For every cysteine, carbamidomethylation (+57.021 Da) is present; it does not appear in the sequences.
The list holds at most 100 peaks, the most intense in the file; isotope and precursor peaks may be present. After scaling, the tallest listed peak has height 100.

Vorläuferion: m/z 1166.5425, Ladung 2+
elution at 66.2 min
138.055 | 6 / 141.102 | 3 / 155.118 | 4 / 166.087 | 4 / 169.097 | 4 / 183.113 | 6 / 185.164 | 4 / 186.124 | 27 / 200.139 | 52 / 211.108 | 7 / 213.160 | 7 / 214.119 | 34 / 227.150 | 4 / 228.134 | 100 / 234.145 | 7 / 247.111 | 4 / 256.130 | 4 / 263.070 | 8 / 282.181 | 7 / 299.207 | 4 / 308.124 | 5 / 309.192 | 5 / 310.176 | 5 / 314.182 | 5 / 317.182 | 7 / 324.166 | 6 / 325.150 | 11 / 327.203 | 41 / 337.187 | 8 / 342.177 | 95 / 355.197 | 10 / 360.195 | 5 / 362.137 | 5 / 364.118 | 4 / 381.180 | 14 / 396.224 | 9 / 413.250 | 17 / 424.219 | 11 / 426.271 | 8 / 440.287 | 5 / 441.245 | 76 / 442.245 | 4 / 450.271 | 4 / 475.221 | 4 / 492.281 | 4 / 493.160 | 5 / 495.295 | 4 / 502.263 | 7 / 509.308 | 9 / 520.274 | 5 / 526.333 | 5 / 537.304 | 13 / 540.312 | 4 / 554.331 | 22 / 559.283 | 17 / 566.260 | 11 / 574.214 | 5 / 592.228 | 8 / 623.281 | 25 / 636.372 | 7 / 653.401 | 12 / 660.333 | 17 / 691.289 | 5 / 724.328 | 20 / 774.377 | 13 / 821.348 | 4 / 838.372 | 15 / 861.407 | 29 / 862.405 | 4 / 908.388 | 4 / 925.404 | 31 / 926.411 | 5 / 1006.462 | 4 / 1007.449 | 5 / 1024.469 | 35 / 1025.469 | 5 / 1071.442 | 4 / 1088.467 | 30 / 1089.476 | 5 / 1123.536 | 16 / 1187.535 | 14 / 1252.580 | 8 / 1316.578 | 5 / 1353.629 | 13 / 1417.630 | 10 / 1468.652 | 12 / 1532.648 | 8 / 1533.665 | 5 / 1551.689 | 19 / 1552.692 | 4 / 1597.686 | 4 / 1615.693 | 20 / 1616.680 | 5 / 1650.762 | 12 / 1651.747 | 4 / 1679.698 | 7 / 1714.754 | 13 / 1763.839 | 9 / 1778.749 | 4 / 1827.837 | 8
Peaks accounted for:
VL-CO internal	185.164
NV-CO internal	186.124
a2	200.139
b2-NH3	211.108
VL internal	213.160
NV internal	214.119
b2	228.134
y2	234.145
VM[Oxidation] internal	247.111
M[Oxidation]D internal	263.070
a3	314.182
y3-CH4SO	317.182
b3-H2O	324.166
b3-NH3	325.150
INV internal	327.203
b3	342.177
LVM[Oxidation] internal	360.195
VM[Oxidation]D internal	362.137
M[Oxidation]DT internal	364.118
y3	381.180
a4	413.250
b4-NH3	424.219
NVLV internal	426.271
INVL internal	440.287
b4	441.245
b4 iso1	442.245
LVM[Oxidation]D internal	475.221
M[Oxidation]DTE internal	493.160
y5-CH4SO	502.263
a5	526.333
b5-NH3	537.304
b5	554.331
y6-CH4SO	559.283
y5	566.260
y6	623.281
b6-NH3	636.372
b6	653.401
y7-CH4SO	660.333
y7	724.328
y8-CH4SO	774.377
y8-NH3	821.348
y8	838.372
y9-CH4SO	861.407
y9-CH4SO iso1	862.405
y9	925.404
y9 iso1	926.411
y10-CH4SO	1024.469
y10-CH4SO iso1	1025.469
y10-NH3	1071.442
y10	1088.467
y10 iso1	1089.476
y11-CH4SO	1123.536
y11	1187.535
y12-CH4SO	1252.580
y12	1316.578
y13-CH4SO	1353.629
y13	1417.630
y14-CH4SO	1468.652
y14	1532.648
y15-CH4SO	1615.693
y15	1679.698
y16-CH4SO	1714.754
y16	1778.749
y17-CH4SO	1827.837
Matches:
1. NINVLVM[Oxidation]DTEVYSNTGGQM[Oxidation]SK (99%)
Modifications: oxidation on M7 and oxidation on M19; Precursor error: -0.8 ppm; Backbone bonds with an ion: 17 of 20; Protein's organism: Treponema denticola; Neutral mass: 2331.070 Da; Order not fixed by the main ion series: N1-I2, G17-Q18, S20-K21

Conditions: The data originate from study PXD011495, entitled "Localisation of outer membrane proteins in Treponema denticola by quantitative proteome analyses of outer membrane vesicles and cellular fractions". The biological material was derived from Treponema denticola ATCC 35405. Conditions of this sample: strain: ATCC 35405. The sample was digested using trypsin. Instrument for these spectra: Q Exactive.